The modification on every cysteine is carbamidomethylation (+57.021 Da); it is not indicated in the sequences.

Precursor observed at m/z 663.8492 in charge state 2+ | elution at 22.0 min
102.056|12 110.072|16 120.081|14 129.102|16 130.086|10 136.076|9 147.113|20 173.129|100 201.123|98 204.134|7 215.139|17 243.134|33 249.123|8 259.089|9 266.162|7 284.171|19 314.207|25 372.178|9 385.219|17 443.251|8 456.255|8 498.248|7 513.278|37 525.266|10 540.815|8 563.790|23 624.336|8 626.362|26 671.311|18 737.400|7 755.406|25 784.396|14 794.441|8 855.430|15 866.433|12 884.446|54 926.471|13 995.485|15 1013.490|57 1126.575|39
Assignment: SLLEEELGATHK, 99%
Mods: none; Molecular formula: C57H95N15O21; Calculated monoisotopic mass: 1325.6827 Da; Share of listed intensity explained: 83%; Backbone bonds with an ion: 10 of 11; Neutral mass: 1325.684 Da; Order taken from the database: S1-L2
Assigned peaks:
102.056|12 [imm. E] 110.072|16 [imm. H] 120.081|14 [n/a] 129.102|16 [y1-H2O] 130.086|10 [y1-NH3] 136.076|9 [n/a] 147.113|20 [y1] 173.129|100 [a2] 201.123|98 [b2] 204.134|7 [n/a] 215.139|17 [internal LE-CO] 243.134|33 [internal LE] 249.123|8 [n/a] 259.089|9 [n/a] 266.162|7 [y2-H2O] 284.171|19 [y2] 314.207|25 [b3] 372.178|9 [internal LEE] 385.219|17 [y3] 443.251|8 [b4] 456.255|8 [y4] 498.248|7 [y9-H2O^2] 513.278|37 [y5] 525.266|10 [n/a] 540.815|8 [n/a] 563.790|23 [y10^2] 624.336|8 [n/a] 626.362|26 [y6] 671.311|18 [n/a] 737.400|7 [y7-H2O] 755.406|25 [y7] 784.396|14 [n/a] 794.441|8 [n/a] 855.430|15 [n/a] 866.433|12 [y8-H2O] 884.446|54 [y8] 926.471|13 [n/a] 995.485|15 [y9-H2O] 1013.490|57 [y9] 1126.575|39 [y10]

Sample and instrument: The analysed material came from Homo sapiens. Recorded for this sample: run type: fraction series; strain: Hep3B; material: cells; health: hepatocellular carcinoma; method: Q Exactive, data-dependent LC-MS/MS; fraction: fraction 21. Fragmentation method: HCD.